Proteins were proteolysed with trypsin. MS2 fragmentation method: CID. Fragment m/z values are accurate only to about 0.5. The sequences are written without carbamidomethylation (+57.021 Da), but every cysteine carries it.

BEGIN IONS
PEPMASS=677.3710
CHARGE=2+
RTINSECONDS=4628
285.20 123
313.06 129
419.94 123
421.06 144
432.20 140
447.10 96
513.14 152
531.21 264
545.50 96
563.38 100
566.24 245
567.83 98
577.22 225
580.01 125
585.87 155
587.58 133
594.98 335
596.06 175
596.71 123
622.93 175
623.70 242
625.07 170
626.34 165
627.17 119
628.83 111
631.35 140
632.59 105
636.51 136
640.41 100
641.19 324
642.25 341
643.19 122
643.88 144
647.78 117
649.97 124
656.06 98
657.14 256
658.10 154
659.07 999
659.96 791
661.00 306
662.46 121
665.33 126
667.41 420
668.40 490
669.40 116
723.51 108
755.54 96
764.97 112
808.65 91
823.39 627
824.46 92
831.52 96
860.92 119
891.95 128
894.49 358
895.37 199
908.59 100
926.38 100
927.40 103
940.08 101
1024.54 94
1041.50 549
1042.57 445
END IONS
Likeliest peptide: AAGIFAGSIFLMR [0.90]
Modifications: none
Formula: C63H100N16O15S
Monoisotopic mass: 1352.7275 Da
Precursor mass error: -0.0 ppm
Peaks accounted for:
mz,ion
823.39,y(7)
1041.50,y(9)
668.40,prec-H2O++
1042.57,y(9) 13C
894.49,y(8)
642.25,y(12)++
531.21,b(6)
566.24,y(4)
895.37,y(8) 13C
432.20,a(5)
313.06,b(4)
285.20,a(4)
824.46,y(7) 13C